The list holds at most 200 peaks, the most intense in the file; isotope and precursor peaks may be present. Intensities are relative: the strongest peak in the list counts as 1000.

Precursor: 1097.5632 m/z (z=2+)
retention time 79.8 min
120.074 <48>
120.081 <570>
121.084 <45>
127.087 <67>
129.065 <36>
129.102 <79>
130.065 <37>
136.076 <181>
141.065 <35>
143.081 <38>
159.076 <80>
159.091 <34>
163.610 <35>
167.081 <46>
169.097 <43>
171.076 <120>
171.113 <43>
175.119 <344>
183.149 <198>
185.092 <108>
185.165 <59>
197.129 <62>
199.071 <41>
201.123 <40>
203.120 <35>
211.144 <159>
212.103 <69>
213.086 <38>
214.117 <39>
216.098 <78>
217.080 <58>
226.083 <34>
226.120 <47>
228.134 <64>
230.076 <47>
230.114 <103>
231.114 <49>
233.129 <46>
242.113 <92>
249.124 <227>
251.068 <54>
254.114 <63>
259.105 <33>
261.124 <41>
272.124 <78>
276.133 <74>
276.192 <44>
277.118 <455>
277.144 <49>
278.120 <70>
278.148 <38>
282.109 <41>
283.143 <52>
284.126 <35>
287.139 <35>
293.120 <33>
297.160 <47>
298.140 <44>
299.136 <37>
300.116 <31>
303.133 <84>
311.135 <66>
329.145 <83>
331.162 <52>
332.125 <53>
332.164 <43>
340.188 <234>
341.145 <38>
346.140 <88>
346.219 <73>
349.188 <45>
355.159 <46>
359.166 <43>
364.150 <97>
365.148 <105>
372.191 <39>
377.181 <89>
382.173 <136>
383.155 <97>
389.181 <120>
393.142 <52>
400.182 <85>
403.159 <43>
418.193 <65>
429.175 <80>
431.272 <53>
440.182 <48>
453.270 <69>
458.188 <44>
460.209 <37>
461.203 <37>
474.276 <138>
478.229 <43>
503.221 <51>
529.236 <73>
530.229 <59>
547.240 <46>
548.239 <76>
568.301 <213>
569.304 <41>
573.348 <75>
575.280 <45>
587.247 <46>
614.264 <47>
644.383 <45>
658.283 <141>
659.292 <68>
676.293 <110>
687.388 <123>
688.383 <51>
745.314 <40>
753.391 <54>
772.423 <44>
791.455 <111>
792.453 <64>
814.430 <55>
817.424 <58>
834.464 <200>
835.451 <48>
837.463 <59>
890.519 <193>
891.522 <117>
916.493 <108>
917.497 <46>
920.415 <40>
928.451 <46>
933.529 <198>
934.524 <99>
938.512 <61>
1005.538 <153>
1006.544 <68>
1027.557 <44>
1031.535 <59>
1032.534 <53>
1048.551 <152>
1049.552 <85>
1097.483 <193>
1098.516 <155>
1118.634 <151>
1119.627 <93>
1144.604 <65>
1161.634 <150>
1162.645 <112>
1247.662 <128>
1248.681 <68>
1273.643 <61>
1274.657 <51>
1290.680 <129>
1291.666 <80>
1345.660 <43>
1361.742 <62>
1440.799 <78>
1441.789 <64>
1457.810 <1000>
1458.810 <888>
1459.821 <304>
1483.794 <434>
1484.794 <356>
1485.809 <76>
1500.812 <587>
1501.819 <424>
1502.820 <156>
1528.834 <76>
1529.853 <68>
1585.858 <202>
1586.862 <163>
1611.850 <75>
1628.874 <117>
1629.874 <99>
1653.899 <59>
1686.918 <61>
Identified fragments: 175.119 -> y1, 346.219 -> y2, 474.276 -> y3, 573.348 -> y4, 687.388 -> y5, 834.464 -> y6, 933.529 -> y7, 1048.551 -> y8, 1161.634 -> y9, 1290.680 -> y10, 1500.812 -> y12, 1628.874 -> y14, 277.118 -> b2, 364.150 -> b3, 817.424 -> y6-17, 916.493 -> y7-17, 1031.535 -> y8-17, 1144.604 -> y9-17, 1273.643 -> y10-17, 1483.794 -> y12-17, 1611.850 -> y14-17, 259.105 -> b2-18, 346.140 -> b3-18, 548.239 -> b5-18, 676.293 -> b7-18, 249.124 -> a2, 212.103 -> int TGA-18, 226.120 -> int GAP, 230.114 -> int TGA, 331.162 -> int TTGA, 340.188 -> int PLE, 453.270 -> int PLEL, 120.081 -> imm(F), 121.084 -> imm(F) isotope, 278.120 -> b2 isotope, 917.497 -> y7-17 isotope, 1032.534 -> y8-17 isotope, 1049.552 -> y8 isotope, 1162.645 -> y9 isotope, 1274.657 -> y10-17 isotope, 1484.794 -> y12-17 isotope, 1485.809 -> y12-17 2nd isotope, 1501.819 -> y12 isotope, 1502.820 -> y12 2nd isotope, 1629.874 -> y14 isotope
ID: FESTTGAPLELDVFNVQK(carb)R (strong, 90%)
Calculated monoisotopic mass: 2193.1066 Da
Matched intensity: 39%
Source protein: Alanine--tRNA ligase (PTSG_10699, F2UQ47)
Precursor neutral mass: 2193.112 Da
Order not shown by the fragments: F1-E2, G6-A7, P8-L9

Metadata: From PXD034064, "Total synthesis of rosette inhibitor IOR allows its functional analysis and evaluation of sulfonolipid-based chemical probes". The study examines the function and protein binding partners of the bacterial sulfonolipid IOR-1A, an inhibitor of rosette formation in the choanoflagellate Salpingoeca rosetta. Synthetic photoaffinity IOR probes were applied to live cells or lysates of S. rosetta and of the bacteria Algoriphagus machipongonensis and Echinicola pacifica. After UV crosslinking, probe-bound proteins were enriched and identified by chemical proteomics. Proteins were cut into peptides with trypsin.